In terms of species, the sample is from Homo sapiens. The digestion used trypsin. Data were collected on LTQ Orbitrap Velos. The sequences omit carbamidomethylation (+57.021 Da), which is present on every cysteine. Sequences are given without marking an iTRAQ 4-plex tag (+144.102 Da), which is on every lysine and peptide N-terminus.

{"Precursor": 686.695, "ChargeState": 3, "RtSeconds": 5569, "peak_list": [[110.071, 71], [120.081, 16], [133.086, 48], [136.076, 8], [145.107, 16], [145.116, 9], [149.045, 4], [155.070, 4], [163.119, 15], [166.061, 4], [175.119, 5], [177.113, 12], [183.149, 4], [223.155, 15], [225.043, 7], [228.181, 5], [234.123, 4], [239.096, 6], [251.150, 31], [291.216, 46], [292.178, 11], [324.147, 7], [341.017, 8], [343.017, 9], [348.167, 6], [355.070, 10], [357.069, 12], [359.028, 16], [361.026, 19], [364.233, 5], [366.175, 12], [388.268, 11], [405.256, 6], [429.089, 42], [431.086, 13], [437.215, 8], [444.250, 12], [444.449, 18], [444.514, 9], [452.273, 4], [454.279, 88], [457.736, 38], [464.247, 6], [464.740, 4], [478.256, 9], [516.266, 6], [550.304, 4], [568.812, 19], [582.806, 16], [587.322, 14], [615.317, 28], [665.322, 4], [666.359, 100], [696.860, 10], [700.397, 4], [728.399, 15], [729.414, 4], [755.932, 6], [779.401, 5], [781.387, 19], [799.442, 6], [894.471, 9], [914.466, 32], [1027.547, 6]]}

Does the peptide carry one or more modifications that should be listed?
Nope.

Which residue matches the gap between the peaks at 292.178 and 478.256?
With a residue mass of 186.079, tryptophan (W) matches the gap of 186.078.

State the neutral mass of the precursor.
Multiplying (m/z − 1.00728) by 3 gives a neutral mass of 2057.063 Da.

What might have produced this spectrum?
- FWHIADLHLDPDYK (confidence 0.99)

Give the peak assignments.
291.216: y1
454.279: y2
666.359: y4
781.387: y5
894.471: y6
516.266: y7++
292.178: b1
478.256: b2
615.317: b3
728.399: b4
799.442: b5
914.466: b6
457.736: b6++
1027.547: b7
582.806: b8++
696.860: b10++
587.322: a3
700.397: a4
223.155: internal HI-CO
251.150: internal HI
324.147: internal WH
364.233: internal LHL
366.175: internal DLH
437.215: internal HIAD
110.071: imm H
120.081: imm F
136.076: imm Y
145.107: intact tag
729.414: b4 M+1